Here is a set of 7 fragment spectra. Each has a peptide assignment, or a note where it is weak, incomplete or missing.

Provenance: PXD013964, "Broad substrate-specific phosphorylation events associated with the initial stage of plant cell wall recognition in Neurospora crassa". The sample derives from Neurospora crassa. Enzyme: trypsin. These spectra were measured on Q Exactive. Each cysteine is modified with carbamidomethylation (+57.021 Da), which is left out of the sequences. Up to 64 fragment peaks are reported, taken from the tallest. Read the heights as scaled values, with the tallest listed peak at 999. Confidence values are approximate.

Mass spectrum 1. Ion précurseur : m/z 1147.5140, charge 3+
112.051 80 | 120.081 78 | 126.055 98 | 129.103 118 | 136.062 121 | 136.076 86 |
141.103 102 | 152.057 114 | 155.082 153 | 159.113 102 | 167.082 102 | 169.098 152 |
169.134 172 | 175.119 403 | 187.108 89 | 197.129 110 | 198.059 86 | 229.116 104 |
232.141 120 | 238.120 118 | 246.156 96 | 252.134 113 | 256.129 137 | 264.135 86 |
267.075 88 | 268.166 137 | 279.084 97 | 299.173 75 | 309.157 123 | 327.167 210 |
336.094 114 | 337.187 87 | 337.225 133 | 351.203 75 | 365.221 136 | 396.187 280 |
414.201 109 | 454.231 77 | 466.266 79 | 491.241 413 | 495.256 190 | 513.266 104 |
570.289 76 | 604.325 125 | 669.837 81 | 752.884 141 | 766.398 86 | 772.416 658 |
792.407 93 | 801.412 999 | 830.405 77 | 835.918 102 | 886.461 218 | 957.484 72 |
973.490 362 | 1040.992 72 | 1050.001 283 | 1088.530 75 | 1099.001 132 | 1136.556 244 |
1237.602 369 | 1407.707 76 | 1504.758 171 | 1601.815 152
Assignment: SVSASVGPVAEGDESADNS(ph)PPGLTYSNPAINMAR
Est. probability: 0.25
Could also be: S(ph)VSASVGPVAEGDESADNSPPGLTYSNPAINMAR, probability 0.25; SVS(ph)ASVGPVAEGDESADNSPPGLTYSNPAINMAR, probability 0.20; SVSAS(ph)VGPVAEGDESADNSPPGLTYSNPAINMAR, probability 0.15; something unlisted, probability 0.15
Measured neutral mass: 3439.520 Da
Marked peaks (top candidate):
136.076 imm. Y
155.082 int(GP)
159.113 a2
169.098 b2-H2O
169.134 int(PV-CO)
175.119 y1
187.108 b2
197.129 int(PV)
246.156 y2
252.134 int(PPG)
256.129 b3-H2O
268.166 int(PVA)
299.173 int(AIN)
327.167 b4-H2O
365.221 int(PPGL)
414.201 b5-H2O
454.231 int(PVAEG)
466.266 int(PPGLT)
491.241 y4
513.266 b6-H2O
570.289 b7-H2O
604.325 y5
752.884 y14^2
772.416 y7
792.407 y15-H2O^2
801.412 y15^2
835.918 y16-H3PO4^2
886.461 y8
973.490 y9
1136.556 y10
1237.602 y11
1407.707 y13
1504.758 y14
1601.815 y15

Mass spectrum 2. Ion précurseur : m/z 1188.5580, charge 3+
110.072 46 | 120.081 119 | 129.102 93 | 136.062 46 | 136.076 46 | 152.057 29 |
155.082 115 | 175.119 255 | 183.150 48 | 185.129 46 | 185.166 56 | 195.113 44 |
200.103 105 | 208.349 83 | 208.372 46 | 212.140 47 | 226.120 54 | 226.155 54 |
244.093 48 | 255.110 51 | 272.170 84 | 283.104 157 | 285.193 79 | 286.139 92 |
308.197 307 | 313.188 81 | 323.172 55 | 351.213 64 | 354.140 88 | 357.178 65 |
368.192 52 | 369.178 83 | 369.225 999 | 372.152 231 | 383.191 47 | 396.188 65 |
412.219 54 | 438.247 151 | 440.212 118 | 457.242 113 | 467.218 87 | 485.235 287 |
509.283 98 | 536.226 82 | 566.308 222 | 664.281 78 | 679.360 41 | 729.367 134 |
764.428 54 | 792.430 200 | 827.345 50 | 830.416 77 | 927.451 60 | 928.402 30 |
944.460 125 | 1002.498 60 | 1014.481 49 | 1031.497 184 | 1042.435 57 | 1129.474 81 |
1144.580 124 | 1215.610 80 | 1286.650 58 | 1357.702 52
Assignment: GDAGALPPLPGAGS(ph)QSAGPGVSALAAALSNTYGAS(ph)PPR
Est. probability: 0.35
Could also be: GDAGALPPLPGAGSQSAGPGVS(ph)ALAAALSNTYGAS(ph)PPR, probability 0.30; GDAGALPPLPGAGSQS(ph)AGPGVSALAAALSNTYGAS(ph)PPR, probability 0.25
Measured neutral mass: 3562.652 Da
Marked peaks (top candidate):
136.076 imm. Y
155.082 int(PG)
175.119 y1
185.129 int(AL)
195.113 int(PP)
200.103 int(AGA)
226.120 int(PGA)
244.093 b3
272.170 y2
283.104 b4-H2O
308.197 int(LPP)
313.188 int(AGAL)
351.213 y3-H2O
354.140 b5-H2O
369.225 y3
372.152 b5
412.219 int(PGVSA)
438.247 y4-H3PO4
457.242 a6
485.235 b6
509.283 y5-H3PO4
536.226 y4
566.308 y6-H3PO4
664.281 y6
729.367 y7-H3PO4
764.428 a9
792.430 b9
827.345 y7
830.416 y8-H3PO4
928.402 y8
944.460 y9-H3PO4
1031.497 y10-H3PO4
1042.435 y9
1129.474 y10
1144.580 y11-H3PO4
1215.610 y12-H3PO4
1286.650 y13-H3PO4

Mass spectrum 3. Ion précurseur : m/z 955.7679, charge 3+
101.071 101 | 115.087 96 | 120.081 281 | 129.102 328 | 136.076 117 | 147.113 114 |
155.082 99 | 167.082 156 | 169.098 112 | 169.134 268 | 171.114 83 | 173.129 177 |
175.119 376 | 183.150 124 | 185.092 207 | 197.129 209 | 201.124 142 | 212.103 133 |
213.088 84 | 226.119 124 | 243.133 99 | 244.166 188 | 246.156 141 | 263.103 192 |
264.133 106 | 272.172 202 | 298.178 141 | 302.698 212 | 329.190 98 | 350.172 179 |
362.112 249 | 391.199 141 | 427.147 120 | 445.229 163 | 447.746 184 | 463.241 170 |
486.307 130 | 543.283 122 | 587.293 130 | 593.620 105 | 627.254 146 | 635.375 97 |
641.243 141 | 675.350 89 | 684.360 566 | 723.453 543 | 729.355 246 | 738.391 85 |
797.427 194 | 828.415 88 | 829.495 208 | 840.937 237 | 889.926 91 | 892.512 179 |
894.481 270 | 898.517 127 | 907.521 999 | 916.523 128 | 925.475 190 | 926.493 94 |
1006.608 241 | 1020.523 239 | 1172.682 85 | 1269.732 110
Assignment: FDTPGPLSENVLS(ph)PNVGS(ph)PPLGSNGPR
Est. probability: 0.55
Could also be: FDT(ph)PGPLSENVLSPNVGS(ph)PPLGSNGPR, probability 0.20; FDT(ph)PGPLSENVLS(ph)PNVGSPPLGSNGPR, probability 0.05; something unlisted, probability 0.20
Measured neutral mass: 2864.282 Da
Marked peaks (top candidate):
120.081 imm. F
175.119 y1
263.103 b2
272.172 y2
329.190 y3
447.746 y9^2
587.293 y6
797.427 y8
894.481 y9
1020.523 y11-H3PO4

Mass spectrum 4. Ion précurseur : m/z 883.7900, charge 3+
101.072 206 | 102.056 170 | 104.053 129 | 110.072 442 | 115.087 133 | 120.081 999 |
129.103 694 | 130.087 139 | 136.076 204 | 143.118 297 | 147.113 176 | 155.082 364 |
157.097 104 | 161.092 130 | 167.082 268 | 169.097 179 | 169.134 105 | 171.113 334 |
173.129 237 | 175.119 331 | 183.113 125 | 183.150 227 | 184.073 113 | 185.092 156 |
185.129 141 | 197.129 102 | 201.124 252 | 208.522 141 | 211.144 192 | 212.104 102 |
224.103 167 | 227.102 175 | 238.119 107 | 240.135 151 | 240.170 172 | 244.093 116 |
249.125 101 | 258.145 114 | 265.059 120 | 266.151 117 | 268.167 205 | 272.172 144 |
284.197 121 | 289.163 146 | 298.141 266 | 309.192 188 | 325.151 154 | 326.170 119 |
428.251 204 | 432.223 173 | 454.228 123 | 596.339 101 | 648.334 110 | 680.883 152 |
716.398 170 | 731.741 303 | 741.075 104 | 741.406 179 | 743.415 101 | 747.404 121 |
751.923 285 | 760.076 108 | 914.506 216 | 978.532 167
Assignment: GLLSDKAEKPALHAAPLDQVS(ph)PGIAA
Est. probability: 0.90
Could also be: -
Elemental formula: C114H190N31O39P
Matched intensity: 29%
Measured neutral mass: 2648.348 Da
Marked peaks:
101.072 imm. Q
102.056 imm. E
110.072 imm. H
143.118 a2
161.092 y2
171.113 b2
240.135 int(AAP)
268.167 int(PGI)
284.197 b3
326.170 int(PLD)
428.251 y5
454.228 int(PLDQ)
596.339 b6-H2O
680.883 b13^2
716.398 b14^2
751.923 b15^2
914.506 b18^2
978.532 b19^2

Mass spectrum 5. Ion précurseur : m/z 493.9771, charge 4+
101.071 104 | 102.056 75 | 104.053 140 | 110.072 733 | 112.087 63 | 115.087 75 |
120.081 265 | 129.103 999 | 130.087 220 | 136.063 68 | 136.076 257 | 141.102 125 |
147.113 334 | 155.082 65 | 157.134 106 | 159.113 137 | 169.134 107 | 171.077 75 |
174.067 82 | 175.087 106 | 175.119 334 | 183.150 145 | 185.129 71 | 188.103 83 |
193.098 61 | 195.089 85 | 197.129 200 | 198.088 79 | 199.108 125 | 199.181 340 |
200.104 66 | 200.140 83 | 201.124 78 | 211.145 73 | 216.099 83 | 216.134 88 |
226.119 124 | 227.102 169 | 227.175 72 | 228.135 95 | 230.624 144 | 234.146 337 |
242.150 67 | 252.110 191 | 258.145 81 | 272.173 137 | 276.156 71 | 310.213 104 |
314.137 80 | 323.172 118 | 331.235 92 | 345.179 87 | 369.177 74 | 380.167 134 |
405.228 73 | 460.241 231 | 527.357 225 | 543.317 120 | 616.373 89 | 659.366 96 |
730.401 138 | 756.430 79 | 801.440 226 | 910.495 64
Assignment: QSNKTS(ph)PPRQDGHPESK
Est. probability: 0.75
Could also be: QSNKT(ph)SPPRQDGHPESK, probability 0.10
Measured neutral mass: 1971.879 Da
Marked peaks (top candidate):
101.071 a1
102.056 imm. E
110.072 imm. H
112.087 imm. R-NH3
129.103 y1-H2O
130.087 y1-NH3
147.113 y1
188.103 a2
198.088 b2-H2O
216.099 b2
216.134 y2-H2O
230.624 y4^2
234.146 y2
314.137 int(PES)
345.179 y3-H2O
460.241 y4

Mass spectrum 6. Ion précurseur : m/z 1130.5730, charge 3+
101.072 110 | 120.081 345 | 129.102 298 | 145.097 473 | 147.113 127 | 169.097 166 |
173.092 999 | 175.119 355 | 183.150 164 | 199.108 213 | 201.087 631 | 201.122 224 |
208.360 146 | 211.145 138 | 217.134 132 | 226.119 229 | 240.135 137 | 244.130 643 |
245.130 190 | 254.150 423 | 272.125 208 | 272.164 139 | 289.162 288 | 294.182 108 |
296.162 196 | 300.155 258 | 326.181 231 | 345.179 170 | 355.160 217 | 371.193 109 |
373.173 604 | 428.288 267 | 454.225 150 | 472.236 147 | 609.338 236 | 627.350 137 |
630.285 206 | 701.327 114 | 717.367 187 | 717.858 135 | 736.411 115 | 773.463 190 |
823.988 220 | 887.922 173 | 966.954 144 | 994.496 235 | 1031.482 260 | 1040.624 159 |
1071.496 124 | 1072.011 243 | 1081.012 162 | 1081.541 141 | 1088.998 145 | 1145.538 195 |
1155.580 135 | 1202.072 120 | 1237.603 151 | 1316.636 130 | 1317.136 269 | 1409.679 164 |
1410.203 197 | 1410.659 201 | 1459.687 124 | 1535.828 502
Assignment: ASLLS(ph)PGPTADGHDASSVPPTPITPVAPFTPAIK
Est. probability: 0.30
Could also be: ASLLSPGPTADGHDASS(ph)VPPTPITPVAPFTPAIK, probability 0.10; ASLLSPGPTADGHDAS(ph)SVPPTPITPVAPFTPAIK, probability 0.10; ASLLSPGPT(ph)ADGHDASSVPPTPITPVAPFTPAIK, probability 0.05; something unlisted, probability 0.45
Measured neutral mass: 3388.697 Da
Marked peaks (top candidate):
120.081 imm. F
129.102 y1-H2O
147.113 y1
254.150 b3-H2O
272.164 b3
428.288 y4
773.463 y7
823.988 y16^2
1040.624 y10
1459.687 b16-H3PO4

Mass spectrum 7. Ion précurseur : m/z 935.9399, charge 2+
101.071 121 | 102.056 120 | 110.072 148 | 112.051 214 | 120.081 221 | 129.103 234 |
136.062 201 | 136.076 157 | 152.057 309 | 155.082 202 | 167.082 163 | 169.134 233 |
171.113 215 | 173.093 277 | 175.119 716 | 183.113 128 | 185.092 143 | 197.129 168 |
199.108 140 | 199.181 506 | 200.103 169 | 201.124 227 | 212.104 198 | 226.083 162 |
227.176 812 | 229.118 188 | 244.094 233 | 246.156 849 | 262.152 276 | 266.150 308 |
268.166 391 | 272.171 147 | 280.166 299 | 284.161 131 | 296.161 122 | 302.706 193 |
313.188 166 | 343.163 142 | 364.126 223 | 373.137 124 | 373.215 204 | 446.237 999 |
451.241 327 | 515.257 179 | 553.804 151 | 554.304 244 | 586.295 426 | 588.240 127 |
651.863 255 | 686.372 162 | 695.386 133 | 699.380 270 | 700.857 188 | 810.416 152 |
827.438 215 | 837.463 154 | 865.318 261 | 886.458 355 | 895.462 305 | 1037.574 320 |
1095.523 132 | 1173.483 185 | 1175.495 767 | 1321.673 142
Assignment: ATLSPVS(ph)PIQIAS(ph)PSSR
Est. probability: 0.90
Could also be: ATLS(ph)PVSPIQIAS(ph)PSSR, probability 0.05
Elemental formula: C74H129N21O31P2
Matched intensity: 33%
Measured neutral mass: 1869.865 Da
Marked peaks (top candidate):
101.071 imm. Q
155.082 b2-H2O
173.093 b2
175.119 y1
262.152 y2
266.150 int(SPV-H2O)
268.166 b3-H2O
284.161 int(SPV)
313.188 int(QIA)
364.126 int(PVS(ph))
446.237 y4
515.257 y5-H3PO4
586.295 y6-H3PO4
699.380 y7-H3PO4
700.857 y13-H3PO4^2
827.438 y8-H3PO4
1037.574 y10-H3PO4